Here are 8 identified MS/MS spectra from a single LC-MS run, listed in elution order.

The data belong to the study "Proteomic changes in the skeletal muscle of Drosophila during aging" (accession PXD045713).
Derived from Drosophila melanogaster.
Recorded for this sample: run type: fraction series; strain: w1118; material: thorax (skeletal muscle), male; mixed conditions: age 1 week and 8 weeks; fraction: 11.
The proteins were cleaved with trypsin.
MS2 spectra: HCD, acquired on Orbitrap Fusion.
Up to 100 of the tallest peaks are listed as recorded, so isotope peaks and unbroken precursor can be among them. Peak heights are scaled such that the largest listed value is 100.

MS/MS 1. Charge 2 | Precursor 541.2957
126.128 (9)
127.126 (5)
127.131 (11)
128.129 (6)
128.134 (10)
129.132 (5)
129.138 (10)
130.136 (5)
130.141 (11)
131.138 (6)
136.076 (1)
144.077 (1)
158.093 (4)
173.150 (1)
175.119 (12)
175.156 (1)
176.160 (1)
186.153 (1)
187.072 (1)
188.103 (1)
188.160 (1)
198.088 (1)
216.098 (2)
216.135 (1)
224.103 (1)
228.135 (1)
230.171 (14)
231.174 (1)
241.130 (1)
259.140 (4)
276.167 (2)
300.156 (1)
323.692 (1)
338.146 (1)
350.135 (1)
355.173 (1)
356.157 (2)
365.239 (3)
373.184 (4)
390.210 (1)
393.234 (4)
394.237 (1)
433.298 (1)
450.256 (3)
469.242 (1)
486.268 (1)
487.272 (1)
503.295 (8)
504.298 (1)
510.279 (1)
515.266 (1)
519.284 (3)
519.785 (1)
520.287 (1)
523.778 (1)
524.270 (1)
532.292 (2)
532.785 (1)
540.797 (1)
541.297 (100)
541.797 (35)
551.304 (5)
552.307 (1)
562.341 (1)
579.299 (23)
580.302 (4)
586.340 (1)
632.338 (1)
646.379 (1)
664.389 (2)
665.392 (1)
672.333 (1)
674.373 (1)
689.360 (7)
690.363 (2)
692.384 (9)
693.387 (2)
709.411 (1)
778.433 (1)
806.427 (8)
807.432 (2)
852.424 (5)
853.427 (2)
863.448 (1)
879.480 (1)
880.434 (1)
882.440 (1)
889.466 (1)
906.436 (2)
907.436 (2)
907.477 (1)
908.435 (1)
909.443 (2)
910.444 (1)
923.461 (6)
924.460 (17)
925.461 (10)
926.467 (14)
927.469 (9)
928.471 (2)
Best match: [TMT6plex]-YGEINTR
Est. probability: 99%
Interpreted peaks: 126.128: reporter ion | 127.126: reporter ion | 127.131: reporter ion | 128.129: reporter ion | 128.134: reporter ion | 129.132: reporter ion | 129.138: reporter ion | 130.136: reporter ion | 130.141: reporter ion | 131.138: reporter ion | 136.076: Y immonium | 158.093: y1-NH3 | 175.119: y1 | 187.072: int. GE | 188.103: int. NT-CO | 198.088: int. NT-H2O | 216.098: int. NT | 228.135: int. IN | 230.171: whole tag | 231.174: whole tag iso1 | 259.140: y2-NH3 | 276.167: y2 | 300.156: int. GEI | 365.239: a1 | 373.184: y3-NH3 | 390.210: y3 | 393.234: b1 | 394.237: b1 iso1 | 450.256: b2 | 486.268: y4-NH3 | 503.295: y4 | 504.298: y4 iso1 | 532.292: parent-H2O 2+ | 532.785: parent-NH3 2+ | 541.297: parent 2+ | 541.797: parent 2+ iso1 | 551.304: a3 | 552.307: a3 iso1 | 579.299: b3 | 580.302: b3 iso1 | 632.338: y5 | 664.389: a4 | 665.392: a4 iso1 | 672.333: y6-NH3 | 674.373: b4-H2O | 689.360: y6 | 690.363: y6 iso1 | 692.384: b4 | 693.387: b4 iso1 | 778.433: a5 | 806.427: b5 | 807.432: b5 iso1 | 879.480: a6 | 889.466: b6-H2O | 907.477: b6

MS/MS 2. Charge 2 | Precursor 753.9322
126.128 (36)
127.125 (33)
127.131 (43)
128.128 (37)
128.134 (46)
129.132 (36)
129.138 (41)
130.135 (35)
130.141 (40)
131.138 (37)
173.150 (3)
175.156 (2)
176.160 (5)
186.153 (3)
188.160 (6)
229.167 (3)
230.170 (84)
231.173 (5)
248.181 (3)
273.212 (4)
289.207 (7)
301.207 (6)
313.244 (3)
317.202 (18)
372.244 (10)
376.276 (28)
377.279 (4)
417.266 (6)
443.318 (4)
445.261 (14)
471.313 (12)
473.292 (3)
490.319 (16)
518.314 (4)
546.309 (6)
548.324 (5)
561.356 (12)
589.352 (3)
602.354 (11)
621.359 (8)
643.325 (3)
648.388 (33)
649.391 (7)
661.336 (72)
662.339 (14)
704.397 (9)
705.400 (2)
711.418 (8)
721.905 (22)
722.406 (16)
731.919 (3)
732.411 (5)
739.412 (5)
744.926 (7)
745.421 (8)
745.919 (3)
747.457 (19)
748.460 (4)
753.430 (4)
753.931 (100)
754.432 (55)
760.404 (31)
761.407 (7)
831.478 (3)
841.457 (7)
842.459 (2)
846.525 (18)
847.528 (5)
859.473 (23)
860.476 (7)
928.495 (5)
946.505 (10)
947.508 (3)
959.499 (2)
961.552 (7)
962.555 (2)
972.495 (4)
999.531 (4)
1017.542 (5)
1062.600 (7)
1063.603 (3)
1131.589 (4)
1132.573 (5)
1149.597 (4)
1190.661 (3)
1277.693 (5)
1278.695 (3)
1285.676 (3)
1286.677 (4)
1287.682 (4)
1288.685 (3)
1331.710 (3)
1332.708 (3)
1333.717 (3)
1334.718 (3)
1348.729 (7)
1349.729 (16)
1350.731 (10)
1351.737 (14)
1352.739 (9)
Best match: [TMT6plex]-SQTDVVSANK[TMT6plex]
Est. probability: 99%
Interpreted peaks: 126.128: reporter ion | 127.125: reporter ion | 127.131: reporter ion | 128.128: reporter ion | 128.134: reporter ion | 129.132: reporter ion | 129.138: reporter ion | 130.135: reporter ion | 130.141: reporter ion | 131.138: reporter ion | 230.170: whole tag | 231.173: whole tag iso1 | 289.207: a1 | 317.202: b1 | 376.276: y1 | 377.279: y1 iso1 | 417.266: a2 | 445.261: b2 | 473.292: y2-NH3 | 490.319: y2 | 518.314: a3 | 546.309: b3 | 561.356: y3 | 643.325: b4-H2O | 648.388: y4 | 649.391: y4 iso1 | 661.336: b4 | 662.339: b4 iso1 | 732.411: a5 | 744.926: parent-H2O 2+ | 745.421: parent-NH3 2+ | 745.919: parent-NH3 2+ iso1 | 747.457: y5 | 748.460: y5 iso1 | 753.931: parent 2+ | 754.432: parent 2+ iso1 | 760.404: b5 | 761.407: b5 iso1 | 831.478: a6 | 841.457: b6-H2O | 842.459: b6-H2O iso1 | 846.525: y6 | 847.528: y6 iso1 | 859.473: b6 | 860.476: b6 iso1 | 928.495: b7-H2O | 946.505: b7 | 947.508: b7 iso1 | 961.552: y7 | 962.555: y7 iso1 | 999.531: b8-H2O | 1017.542: b8 | 1062.600: y8 | 1063.603: y8 iso1 | 1131.589: b9 | 1190.661: y9

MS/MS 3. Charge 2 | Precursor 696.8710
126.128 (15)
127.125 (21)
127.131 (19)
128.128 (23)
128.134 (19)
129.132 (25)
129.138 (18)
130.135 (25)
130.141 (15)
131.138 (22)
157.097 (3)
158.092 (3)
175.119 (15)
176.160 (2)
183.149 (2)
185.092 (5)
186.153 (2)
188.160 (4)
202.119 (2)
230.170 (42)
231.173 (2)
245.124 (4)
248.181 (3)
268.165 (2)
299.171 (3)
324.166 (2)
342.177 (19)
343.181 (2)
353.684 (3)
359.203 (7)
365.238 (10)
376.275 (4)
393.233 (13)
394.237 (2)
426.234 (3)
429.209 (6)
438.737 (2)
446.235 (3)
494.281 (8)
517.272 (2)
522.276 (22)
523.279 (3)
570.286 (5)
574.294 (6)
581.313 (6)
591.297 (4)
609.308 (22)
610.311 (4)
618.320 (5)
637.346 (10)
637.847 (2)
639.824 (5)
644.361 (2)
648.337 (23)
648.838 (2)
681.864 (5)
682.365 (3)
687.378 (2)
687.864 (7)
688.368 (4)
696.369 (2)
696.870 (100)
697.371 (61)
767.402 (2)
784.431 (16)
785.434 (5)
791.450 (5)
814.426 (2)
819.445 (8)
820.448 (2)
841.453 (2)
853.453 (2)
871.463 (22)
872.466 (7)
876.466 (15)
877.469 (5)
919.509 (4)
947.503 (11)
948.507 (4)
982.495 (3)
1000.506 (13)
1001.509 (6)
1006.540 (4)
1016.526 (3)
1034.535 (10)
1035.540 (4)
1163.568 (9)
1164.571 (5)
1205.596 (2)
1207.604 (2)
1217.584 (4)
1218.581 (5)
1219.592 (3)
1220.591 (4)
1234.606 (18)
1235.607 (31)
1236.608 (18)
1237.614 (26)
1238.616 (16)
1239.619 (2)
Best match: [TMT6plex]-YESPIGASPSR
Est. probability: 99%
Interpreted peaks: 126.128: reporter ion | 127.125: reporter ion | 127.131: reporter ion | 128.128: reporter ion | 128.134: reporter ion | 129.132: reporter ion | 129.138: reporter ion | 130.135: reporter ion | 130.141: reporter ion | 131.138: reporter ion | 157.097: int. SP-CO | 158.092: y1-NH3 | 175.119: y1 | 185.092: int. SP | 230.170: whole tag | 231.173: whole tag iso1 | 245.124: y2-NH3 | 268.165: int. PIG | 342.177: y3-NH3 | 343.181: y3-NH3 iso1 | 359.203: y3 | 365.238: a1 | 393.233: b1 | 394.237: b1 iso1 | 426.234: int. PIGAS | 429.209: y4-NH3 | 446.235: y4 | 494.281: a2 | 517.272: y5 | 522.276: b2 | 523.279: b2 iso1 | 574.294: y6 | 581.313: a3 | 591.297: b3-H2O | 609.308: b3 | 610.311: b3 iso1 | 687.378: y7 | 687.864: parent-H2O 2+ | 688.368: parent-H2O 2+ iso1 | 696.870: parent 2+ | 697.371: parent 2+ iso1 | 767.402: y8-NH3 | 784.431: y8 | 785.434: y8 iso1 | 791.450: a5 | 819.445: b5 | 820.448: b5 iso1 | 853.453: y9-H2O | 871.463: y9 | 872.466: y9 iso1 | 876.466: b6 | 877.469: b6 iso1 | 919.509: a7 | 947.503: b7 | 948.507: b7 iso1 | 982.495: y10-H2O | 1000.506: y10 | 1001.509: y10 iso1 | 1006.540: a8 | 1016.526: b8-H2O | 1034.535: b8 | 1035.540: b8 iso1

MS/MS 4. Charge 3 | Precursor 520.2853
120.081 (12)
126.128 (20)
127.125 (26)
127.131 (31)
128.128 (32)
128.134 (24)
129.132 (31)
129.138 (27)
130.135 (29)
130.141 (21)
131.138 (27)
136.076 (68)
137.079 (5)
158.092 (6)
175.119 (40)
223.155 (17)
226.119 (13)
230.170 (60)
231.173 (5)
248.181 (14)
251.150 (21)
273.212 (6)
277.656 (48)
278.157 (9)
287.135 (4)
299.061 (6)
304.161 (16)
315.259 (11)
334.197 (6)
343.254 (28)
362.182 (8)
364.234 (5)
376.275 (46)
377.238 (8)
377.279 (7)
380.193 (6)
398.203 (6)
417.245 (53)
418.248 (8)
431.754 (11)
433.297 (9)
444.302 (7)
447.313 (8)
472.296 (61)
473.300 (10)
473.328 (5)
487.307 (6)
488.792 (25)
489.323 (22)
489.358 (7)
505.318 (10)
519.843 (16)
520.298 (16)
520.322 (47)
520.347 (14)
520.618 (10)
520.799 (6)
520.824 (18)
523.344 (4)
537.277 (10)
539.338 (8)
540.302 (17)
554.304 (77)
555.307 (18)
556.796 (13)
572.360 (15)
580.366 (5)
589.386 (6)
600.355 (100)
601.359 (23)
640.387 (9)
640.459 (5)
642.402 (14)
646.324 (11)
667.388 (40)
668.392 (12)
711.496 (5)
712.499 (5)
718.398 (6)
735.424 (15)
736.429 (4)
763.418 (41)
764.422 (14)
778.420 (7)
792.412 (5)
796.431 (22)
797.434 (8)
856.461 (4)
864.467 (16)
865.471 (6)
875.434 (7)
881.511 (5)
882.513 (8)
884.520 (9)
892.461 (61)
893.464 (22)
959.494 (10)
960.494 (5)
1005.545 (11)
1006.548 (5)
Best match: [TMT6plex]-LEQYEIHIER
Est. probability: 99%
Interpreted peaks: 126.128: reporter ion | 127.125: reporter ion | 127.131: reporter ion | 128.128: reporter ion | 128.134: reporter ion | 129.132: reporter ion | 129.138: reporter ion | 130.135: reporter ion | 130.141: reporter ion | 131.138: reporter ion | 136.076: Y immonium | 137.079: Y immonium iso1 | 158.092: y1-NH3 | 175.119: y1 | 223.155: int. IH-CO | 230.170: whole tag | 231.173: whole tag iso1 | 251.150: int. IH | 277.656: y4 2+ | 278.157: y4 2+ iso1 | 287.135: y2-NH3 | 304.161: y2 | 315.259: a1 | 334.197: y5 2+ | 343.254: b1 | 362.182: int. EIH-H2O | 364.234: int. IHI | 380.193: int. EIH | 417.245: y3 | 418.248: y3 iso1 | 444.302: a2 | 472.296: b2 | 473.300: b2 iso1 | 537.277: y4-NH3 | 554.304: y4 | 555.307: y4 iso1 | 572.360: a3 | 600.355: b3 | 601.359: b3 iso1 | 667.388: y5 | 668.392: y5 iso1 | 735.424: a4 | 736.429: a4 iso1 | 763.418: b4 | 764.422: b4 iso1 | 778.420: y6-H2O | 796.431: y6 | 797.434: y6 iso1 | 864.467: a5 | 865.471: a5 iso1 | 875.434: b5-NH3 | 892.461: b5 | 893.464: b5 iso1 | 959.494: y7 | 960.494: y7 iso1 | 1005.545: b6 | 1006.548: b6 iso1

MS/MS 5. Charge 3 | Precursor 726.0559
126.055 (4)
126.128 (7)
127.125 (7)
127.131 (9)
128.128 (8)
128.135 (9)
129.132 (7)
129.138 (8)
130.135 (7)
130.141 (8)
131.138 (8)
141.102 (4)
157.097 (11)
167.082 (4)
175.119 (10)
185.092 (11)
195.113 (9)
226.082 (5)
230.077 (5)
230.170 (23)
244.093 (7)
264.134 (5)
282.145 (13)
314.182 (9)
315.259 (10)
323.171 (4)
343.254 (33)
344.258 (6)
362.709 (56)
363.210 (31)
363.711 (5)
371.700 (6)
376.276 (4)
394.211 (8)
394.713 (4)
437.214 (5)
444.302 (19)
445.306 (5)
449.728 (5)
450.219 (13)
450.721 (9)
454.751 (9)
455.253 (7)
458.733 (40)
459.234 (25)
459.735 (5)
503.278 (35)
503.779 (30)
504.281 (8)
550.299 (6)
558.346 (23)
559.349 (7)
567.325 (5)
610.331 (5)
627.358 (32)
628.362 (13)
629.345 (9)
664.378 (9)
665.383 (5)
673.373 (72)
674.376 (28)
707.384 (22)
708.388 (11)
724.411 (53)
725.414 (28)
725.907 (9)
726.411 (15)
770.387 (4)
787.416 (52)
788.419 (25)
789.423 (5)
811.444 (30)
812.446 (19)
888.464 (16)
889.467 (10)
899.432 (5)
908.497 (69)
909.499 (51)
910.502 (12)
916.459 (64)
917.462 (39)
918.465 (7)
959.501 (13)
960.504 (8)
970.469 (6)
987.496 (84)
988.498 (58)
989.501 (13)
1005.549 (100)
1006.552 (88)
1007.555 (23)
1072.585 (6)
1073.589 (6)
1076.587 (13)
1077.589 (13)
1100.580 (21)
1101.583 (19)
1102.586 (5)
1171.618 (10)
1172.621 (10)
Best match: [TMT6plex]-ITNDNEALAPPSPPQNLR
Est. probability: 99%
Interpreted peaks: 126.128: reporter ion | 127.125: reporter ion | 127.131: reporter ion | 128.128: reporter ion | 128.135: reporter ion | 129.132: reporter ion | 129.138: reporter ion | 130.135: reporter ion | 130.141: reporter ion | 131.138: reporter ion | 157.097: int. PS-CO | 167.082: int. PS-H2O | 175.119: y1 | 185.092: int. PS | 195.113: int. PP | 226.082: int. NE-H2O | 230.077: int. ND | 230.170: whole tag | 244.093: int. NE | 264.134: int. PPS-H2O | 282.145: int. PPS | 314.182: y5 2+ | 315.259: a1 | 323.171: int. PPQ | 343.254: b1 | 344.258: b1 iso1 | 362.709: y6 2+ | 363.210: y6 2+ iso1 | 363.711: y6 2+ iso2 | 437.214: int. PPQN | 444.302: b2 | 445.306: b2 iso1 | 454.751: y8 2+ | 455.253: y8 2+ iso1 | 503.278: y9 2+ | 503.779: y9 2+ iso1 | 504.281: y9 2+ iso2 | 550.299: int. PPQNL | 558.346: b3 | 559.349: b3 iso1 | 610.331: y5-NH3 | 627.358: y5 | 628.362: y5 iso1 | 673.373: b4 | 674.376: b4 iso1 | 707.384: y6-NH3 | 708.388: y6-NH3 iso1 | 724.411: y6 | 725.414: y6 iso1 | 726.411: y6 iso2 | 770.387: b5-NH3 | 787.416: b5 | 788.419: b5 iso1 | 789.423: b5 iso2 | 811.444: y7 | 812.446: y7 iso1 | 888.464: a6 | 889.467: a6 iso1 | 899.432: b6-NH3 | 908.497: y8 | 909.499: y8 iso1 | 910.502: y8 iso2 | 916.459: b6 | 917.462: b6 iso1 | 918.465: b6 iso2 | 959.501: a7 | 960.504: a7 iso1 | 970.469: b7-NH3 | 987.496: b7 | 988.498: b7 iso1 | 989.501: b7 iso2 | 1005.549: y9 | 1006.552: y9 iso1 | 1007.555: y9 iso2 | 1072.585: a8 | 1073.589: a8 iso1 | 1076.587: y10 | 1077.589: y10 iso1 | 1100.580: b8 | 1101.583: b8 iso1 | 1102.586: b8 iso2 | 1171.618: b9 | 1172.621: b9 iso1

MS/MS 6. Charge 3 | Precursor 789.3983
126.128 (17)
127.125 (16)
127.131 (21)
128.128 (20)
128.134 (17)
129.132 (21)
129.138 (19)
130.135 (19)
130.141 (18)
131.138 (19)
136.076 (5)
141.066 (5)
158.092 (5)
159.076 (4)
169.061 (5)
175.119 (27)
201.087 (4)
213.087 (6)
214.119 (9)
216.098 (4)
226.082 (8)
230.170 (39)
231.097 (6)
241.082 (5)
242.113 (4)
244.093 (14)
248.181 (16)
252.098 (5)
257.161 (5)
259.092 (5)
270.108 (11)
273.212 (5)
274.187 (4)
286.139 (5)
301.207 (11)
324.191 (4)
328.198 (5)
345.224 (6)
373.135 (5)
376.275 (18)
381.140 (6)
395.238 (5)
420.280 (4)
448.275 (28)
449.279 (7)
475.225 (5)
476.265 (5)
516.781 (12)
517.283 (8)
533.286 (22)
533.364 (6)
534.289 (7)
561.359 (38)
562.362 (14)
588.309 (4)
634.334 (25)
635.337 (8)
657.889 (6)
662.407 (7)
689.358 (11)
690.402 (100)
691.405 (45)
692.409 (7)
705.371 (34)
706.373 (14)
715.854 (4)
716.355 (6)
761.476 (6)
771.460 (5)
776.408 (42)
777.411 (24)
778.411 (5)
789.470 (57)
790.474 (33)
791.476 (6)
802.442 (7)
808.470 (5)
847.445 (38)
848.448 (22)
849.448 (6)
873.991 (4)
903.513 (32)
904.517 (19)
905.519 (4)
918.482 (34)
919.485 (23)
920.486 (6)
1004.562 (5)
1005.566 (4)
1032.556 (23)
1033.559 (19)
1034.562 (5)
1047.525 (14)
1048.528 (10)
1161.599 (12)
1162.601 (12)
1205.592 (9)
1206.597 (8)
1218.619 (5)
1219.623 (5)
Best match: [TMT6plex]-AFIEVNEEGTEAAAATGMAVR
Est. probability: 99%
Interpreted peaks: 126.128: reporter ion | 127.125: reporter ion | 127.131: reporter ion | 128.128: reporter ion | 128.134: reporter ion | 129.132: reporter ion | 129.138: reporter ion | 130.135: reporter ion | 130.141: reporter ion | 131.138: reporter ion | 141.066: int. GT-H2O | 158.092: y1-NH3 | 159.076: int. GT | 175.119: y1 | 201.087: int. EA | 213.087: int. TE-H2O | 214.119: int. VN | 216.098: int. NE-CO | 226.082: int. NE-H2O | 230.170: whole tag | 231.097: int. TE | 241.082: int. EE-H2O | 244.093: int. NE | 257.161: y2-NH3 | 259.092: int. EE | 273.212: a1 | 274.187: y2 | 301.207: b1 | 328.198: y3-NH3 | 345.224: y3 | 373.135: int. NEE | 420.280: a2 | 448.275: b2 | 449.279: b2 iso1 | 476.265: y4 | 533.286: y5 | 533.364: a3 | 534.289: y5 iso1 | 561.359: b3 | 562.362: b3 iso1 | 634.334: y6 | 635.337: y6 iso1 | 662.407: a4 | 690.402: b4 | 691.405: b4 iso1 | 692.409: b4 iso2 | 705.371: y7 | 706.373: y7 iso1 | 771.460: b5-H2O | 776.408: y8 | 777.411: y8 iso1 | 778.411: y8 iso2 | 847.445: y9 | 848.448: y9 iso1 | 849.448: y9 iso2 | 903.513: b6 | 904.517: b6 iso1 | 905.519: b6 iso2 | 918.482: y10 | 919.485: y10 iso1 | 920.486: y10 iso2 | 1004.562: a7 | 1005.566: a7 iso1 | 1032.556: b7 | 1033.559: b7 iso1 | 1034.562: b7 iso2 | 1047.525: y11 | 1048.528: y11 iso1 | 1161.599: b8 | 1162.601: b8 iso1 | 1205.592: y13 | 1206.597: y13 iso1 | 1218.619: b9 | 1219.623: b9 iso1

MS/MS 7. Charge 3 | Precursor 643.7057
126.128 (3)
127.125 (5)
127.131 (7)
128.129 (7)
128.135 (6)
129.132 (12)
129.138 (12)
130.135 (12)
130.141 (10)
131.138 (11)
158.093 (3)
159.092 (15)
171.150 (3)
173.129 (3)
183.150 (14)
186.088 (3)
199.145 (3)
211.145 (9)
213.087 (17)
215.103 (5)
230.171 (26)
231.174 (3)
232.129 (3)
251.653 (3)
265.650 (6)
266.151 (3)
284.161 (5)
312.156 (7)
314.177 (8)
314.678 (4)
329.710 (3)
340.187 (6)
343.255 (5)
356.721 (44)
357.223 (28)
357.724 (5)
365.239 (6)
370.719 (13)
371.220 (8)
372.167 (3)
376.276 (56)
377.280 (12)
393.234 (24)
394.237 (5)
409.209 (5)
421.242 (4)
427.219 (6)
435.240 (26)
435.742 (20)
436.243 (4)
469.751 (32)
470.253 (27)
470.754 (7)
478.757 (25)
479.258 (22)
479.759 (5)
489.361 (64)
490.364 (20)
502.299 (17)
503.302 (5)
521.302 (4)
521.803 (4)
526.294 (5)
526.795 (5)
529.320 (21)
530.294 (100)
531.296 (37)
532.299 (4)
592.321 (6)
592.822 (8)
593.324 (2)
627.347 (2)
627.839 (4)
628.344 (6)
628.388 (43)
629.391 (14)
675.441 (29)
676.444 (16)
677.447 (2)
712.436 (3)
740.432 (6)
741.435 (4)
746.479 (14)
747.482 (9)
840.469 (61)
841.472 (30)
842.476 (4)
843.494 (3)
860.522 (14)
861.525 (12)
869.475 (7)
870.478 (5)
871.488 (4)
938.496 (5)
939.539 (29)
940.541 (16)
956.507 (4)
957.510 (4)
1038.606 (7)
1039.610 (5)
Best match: [TMT6plex]-YHPLESINAWLK[TMT6plex]
Est. probability: 99%
Interpreted peaks: 126.128: reporter ion | 127.125: reporter ion | 127.131: reporter ion | 128.129: reporter ion | 128.135: reporter ion | 129.132: reporter ion | 129.138: reporter ion | 130.135: reporter ion | 130.141: reporter ion | 131.138: reporter ion | 158.093: int. NA-CO | 159.092: W immonium | 183.150: int. PL-CO | 186.088: int. NA | 211.145: int. PL | 230.171: whole tag | 231.174: whole tag iso1 | 265.650: b2 2+ | 266.151: b2 2+ iso1 | 314.177: b3 2+ | 314.678: b3 2+ iso1 | 329.710: y3-NH3 2+ | 340.187: int. PLE | 365.239: a1 | 370.719: b4 2+ | 371.220: b4 2+ iso1 | 372.167: int. NAW | 376.276: y1 | 377.280: y1 iso1 | 393.234: b1 | 394.237: b1 iso1 | 427.219: int. PLES | 435.240: b5 2+ | 435.742: b5 2+ iso1 | 436.243: b5 2+ iso2 | 469.751: b6-H2O 2+ | 470.253: b6-H2O 2+ iso1 | 470.754: b6-H2O 2+ iso2 | 478.757: b6 2+ | 479.258: b6 2+ iso1 | 479.759: b6 2+ iso2 | 489.361: y2 | 490.364: y2 iso1 | 502.299: a2 | 503.302: a2 iso1 | 526.294: b7-H2O 2+ | 526.795: b7-H2O 2+ iso1 | 530.294: b2 | 531.296: b2 iso1 | 532.299: b2 iso2 | 592.321: b8 2+ | 592.822: b8 2+ iso1 | 593.324: b8 2+ iso2 | 627.347: b3 | 627.839: b9 2+ | 628.344: b9 2+ iso1 | 675.441: y3 | 676.444: y3 iso1 | 677.447: y3 iso2 | 712.436: a4 | 740.432: b4 | 741.435: b4 iso1 | 746.479: y4 | 747.482: y4 iso1 | 843.494: y5-NH3 | 860.522: y5 | 861.525: y5 iso1 | 869.475: b5 | 870.478: b5 iso1 | 871.488: b5 iso2 | 938.496: b6-H2O | 956.507: b6 | 957.510: b6 iso1

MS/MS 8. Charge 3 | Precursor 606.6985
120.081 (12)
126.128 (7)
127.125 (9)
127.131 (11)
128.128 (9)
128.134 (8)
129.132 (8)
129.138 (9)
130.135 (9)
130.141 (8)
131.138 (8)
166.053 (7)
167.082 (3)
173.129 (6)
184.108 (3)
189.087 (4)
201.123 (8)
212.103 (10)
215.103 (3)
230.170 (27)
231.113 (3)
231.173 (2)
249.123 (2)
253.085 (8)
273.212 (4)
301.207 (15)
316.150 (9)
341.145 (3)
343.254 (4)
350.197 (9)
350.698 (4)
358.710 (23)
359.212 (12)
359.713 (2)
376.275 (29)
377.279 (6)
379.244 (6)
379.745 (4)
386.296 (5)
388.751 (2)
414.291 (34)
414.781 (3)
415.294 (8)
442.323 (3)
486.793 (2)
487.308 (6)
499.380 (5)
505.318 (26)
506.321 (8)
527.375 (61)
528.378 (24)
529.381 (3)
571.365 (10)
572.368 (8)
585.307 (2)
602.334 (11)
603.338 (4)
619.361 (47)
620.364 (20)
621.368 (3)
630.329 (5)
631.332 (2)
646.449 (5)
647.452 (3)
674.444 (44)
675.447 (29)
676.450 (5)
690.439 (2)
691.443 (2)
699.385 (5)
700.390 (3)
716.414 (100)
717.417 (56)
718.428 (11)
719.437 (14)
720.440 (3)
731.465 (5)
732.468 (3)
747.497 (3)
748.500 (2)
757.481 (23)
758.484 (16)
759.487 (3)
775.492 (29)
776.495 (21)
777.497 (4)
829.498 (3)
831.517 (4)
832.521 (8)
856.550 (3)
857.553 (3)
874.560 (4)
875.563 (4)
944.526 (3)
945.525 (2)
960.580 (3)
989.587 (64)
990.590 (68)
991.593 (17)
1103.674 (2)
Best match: [TMT6plex]-ALLFTVDIPNEK[TMT6plex]
Est. probability: 99%
Interpreted peaks: 120.081: F immonium | 126.128: reporter ion | 127.125: reporter ion | 127.131: reporter ion | 128.128: reporter ion | 128.134: reporter ion | 129.132: reporter ion | 129.138: reporter ion | 130.135: reporter ion | 130.141: reporter ion | 131.138: reporter ion | 173.129: int. TV-CO | 184.108: int. PN-CO | 201.123: int. TV | 212.103: int. PN | 215.103: int. VD | 230.170: whole tag | 231.113: int. FT-H2O | 231.173: whole tag iso1 | 249.123: int. FT | 273.212: a1 | 301.207: b1 | 316.150: int. TVD | 341.145: int. PNE | 350.197: y4-NH3 2+ | 350.698: y4-NH3 2+ iso1 | 358.710: y4 2+ | 359.212: y4 2+ iso1 | 359.713: y4 2+ iso2 | 376.275: y1 | 377.279: y1 iso1 | 386.296: a2 | 414.291: b2 | 415.294: b2 iso1 | 487.308: y2-H2O | 499.380: a3 | 505.318: y2 | 506.321: y2 iso1 | 527.375: b3 | 528.378: b3 iso1 | 529.381: b3 iso2 | 602.334: y3-NH3 | 603.338: y3-NH3 iso1 | 619.361: y3 | 620.364: y3 iso1 | 621.368: y3 iso2 | 646.449: a4 | 647.452: a4 iso1 | 674.444: b4 | 675.447: b4 iso1 | 676.450: b4 iso2 | 699.385: y4-NH3 | 700.390: y4-NH3 iso1 | 716.414: y4 | 717.417: y4 iso1 | 747.497: a5 | 748.500: a5 iso1 | 757.481: b5-H2O | 758.484: b5-H2O iso1 | 759.487: b5-H2O iso2 | 775.492: b5 | 776.495: b5 iso1 | 777.497: b5 iso2 | 829.498: y5 | 856.550: b6-H2O | 857.553: b6-H2O iso1 | 874.560: b6 | 875.563: b6 iso1 | 944.526: y6 | 945.525: y6 iso1 | 989.587: b7 | 990.590: b7 iso1 | 991.593: b7 iso2